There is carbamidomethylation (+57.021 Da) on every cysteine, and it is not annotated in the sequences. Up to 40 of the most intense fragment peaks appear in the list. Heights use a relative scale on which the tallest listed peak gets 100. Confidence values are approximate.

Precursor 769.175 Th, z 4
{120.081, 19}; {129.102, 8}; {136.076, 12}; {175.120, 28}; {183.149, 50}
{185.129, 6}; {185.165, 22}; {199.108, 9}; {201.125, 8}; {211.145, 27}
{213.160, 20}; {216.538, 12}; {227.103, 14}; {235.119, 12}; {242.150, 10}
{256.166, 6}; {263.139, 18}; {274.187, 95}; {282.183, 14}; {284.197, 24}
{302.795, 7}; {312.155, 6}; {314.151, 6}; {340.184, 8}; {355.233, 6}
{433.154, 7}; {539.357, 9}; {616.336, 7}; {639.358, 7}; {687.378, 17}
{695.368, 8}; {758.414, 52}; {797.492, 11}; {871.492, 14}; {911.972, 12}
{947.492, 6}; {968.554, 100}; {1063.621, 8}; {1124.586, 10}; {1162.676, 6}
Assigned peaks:
175.120	y1 +R
274.187	y2 +V
616.336	y5 +NLD
687.378	y6 +A
758.414	y7 +A
871.492	y8 +L
968.554	y9 +P
213.160	b2 +VL
284.197	b3 +A
539.357	b6 +LAA
1063.621	b10
1162.676	b11 +V
639.358	b12++ +D
911.972	b17++
947.492	b18++ +A
185.165	a2
183.149	int PL-CO
185.129	int LA
211.145	int PL
256.166	int ALA
282.183	int PLA
433.154	int TSED
Leading candidate: VLALAALHHHVDITSEDALVPLAANLDVR
Chance of being right: 0.99
Could also be: none close
Chemical formula: C137H225N39O41 | Theoretical neutral mass: 3072.6720 Da | Intensity explained: 74% | Bond coverage: 15 of 28 | Source protein: Cytidylate kinase (cmk, B4ET26) | Residues: 42-70 | Order not fixed by the main ion series: V1-L2, L4-A6, L7-H10, I13-D17, L19-V20, N25-D27

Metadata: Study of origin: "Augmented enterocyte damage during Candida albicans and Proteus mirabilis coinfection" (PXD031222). The study covers Candida albicans and Proteus mirabilis HI4320. Recorded for this sample: strain: HI4320; medium: KBM cell culture medium; treatment: none (unconditioned medium); time: 5 h. Digest: trypsin. Mass spectrometer used: Q Exactive HF.